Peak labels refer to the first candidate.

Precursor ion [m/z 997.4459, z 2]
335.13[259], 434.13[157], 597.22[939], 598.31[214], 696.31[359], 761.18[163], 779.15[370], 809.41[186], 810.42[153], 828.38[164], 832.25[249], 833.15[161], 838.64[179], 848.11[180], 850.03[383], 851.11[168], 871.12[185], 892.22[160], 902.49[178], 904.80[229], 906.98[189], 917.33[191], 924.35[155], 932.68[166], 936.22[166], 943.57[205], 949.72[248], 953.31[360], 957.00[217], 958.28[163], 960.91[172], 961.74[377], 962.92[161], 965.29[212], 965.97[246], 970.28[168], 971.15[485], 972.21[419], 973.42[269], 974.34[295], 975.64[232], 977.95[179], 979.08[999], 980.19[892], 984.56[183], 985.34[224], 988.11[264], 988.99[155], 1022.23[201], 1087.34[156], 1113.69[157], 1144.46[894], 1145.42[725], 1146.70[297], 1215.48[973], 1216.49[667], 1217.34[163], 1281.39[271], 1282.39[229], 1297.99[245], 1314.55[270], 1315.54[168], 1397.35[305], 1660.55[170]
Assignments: y3 +STK (335.13) | y4 +V (434.13) | y5 +Y (597.22) | y6 +V (696.31) | y7 +L (809.41) | y9 +DY (1087.34) | y10 +G (1144.46) | y11 +A (1215.48) | y12 +V (1314.55) | b7 (779.15) | b8 +A (850.03) | b10 +GD (1022.23) | b13 +YLV (1397.35) | b7-18 (761.18) | b8-18 (832.25) | y5+i (598.31) | b8-18+i (833.15) | b8+i (851.11) | y10+i (1145.42) | y11+i (1216.49) | y12+i (1315.54)
Call: MEDSGC[Carbamidomethyl]VAGDYLVYVSTK (near certain)
Theoretical neutral mass: 1992.8809 Da | Error: -1.8 ppm | Backbone bonds with an ion: 10 of 17 | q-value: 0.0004 | Observed mass: 1992.877 Da

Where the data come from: The sample was digested using trypsin. Precursors were fragmented using CID. Fragment tolerance: 0.5 m/z.